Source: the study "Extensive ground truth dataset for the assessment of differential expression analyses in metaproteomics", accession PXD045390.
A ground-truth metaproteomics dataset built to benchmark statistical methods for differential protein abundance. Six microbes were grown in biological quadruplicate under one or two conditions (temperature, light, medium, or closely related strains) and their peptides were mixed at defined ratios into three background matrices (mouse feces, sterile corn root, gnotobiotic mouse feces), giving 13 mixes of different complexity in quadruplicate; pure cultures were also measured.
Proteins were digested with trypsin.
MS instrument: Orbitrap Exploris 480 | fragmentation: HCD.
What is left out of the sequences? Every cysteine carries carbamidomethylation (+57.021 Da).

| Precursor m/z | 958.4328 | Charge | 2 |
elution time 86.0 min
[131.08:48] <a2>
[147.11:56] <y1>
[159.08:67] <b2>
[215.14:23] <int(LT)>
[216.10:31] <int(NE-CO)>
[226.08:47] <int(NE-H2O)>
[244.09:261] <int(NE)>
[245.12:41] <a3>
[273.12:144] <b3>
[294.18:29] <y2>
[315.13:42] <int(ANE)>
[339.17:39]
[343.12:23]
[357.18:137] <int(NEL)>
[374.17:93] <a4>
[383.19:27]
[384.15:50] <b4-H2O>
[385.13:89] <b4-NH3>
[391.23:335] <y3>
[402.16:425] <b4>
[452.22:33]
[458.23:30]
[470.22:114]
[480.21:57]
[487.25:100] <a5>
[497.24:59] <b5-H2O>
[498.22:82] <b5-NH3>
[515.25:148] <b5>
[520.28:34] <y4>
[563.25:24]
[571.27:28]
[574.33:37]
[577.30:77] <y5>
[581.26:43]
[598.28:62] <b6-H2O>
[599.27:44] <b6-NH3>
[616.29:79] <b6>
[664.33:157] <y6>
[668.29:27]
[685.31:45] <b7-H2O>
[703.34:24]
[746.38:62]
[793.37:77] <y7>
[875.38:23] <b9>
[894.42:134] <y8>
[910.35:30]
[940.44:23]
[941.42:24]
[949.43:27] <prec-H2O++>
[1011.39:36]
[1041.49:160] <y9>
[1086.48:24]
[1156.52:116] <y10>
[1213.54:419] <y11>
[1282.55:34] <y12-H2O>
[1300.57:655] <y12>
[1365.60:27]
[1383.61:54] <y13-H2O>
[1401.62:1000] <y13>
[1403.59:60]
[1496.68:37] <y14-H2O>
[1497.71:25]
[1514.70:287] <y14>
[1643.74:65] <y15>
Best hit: SANELTSGDFTESGEPFK
Confidence: 99%
PTMs: none; Molecular formula: C82H122N20O33; Theoretical neutral mass: 1914.8483 Da; Precursor error: +1.4 ppm; Cleavages seen: 16 of 17; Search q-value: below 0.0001; Measured neutral mass: 1914.851 Da; Order taken from the database: S1-A2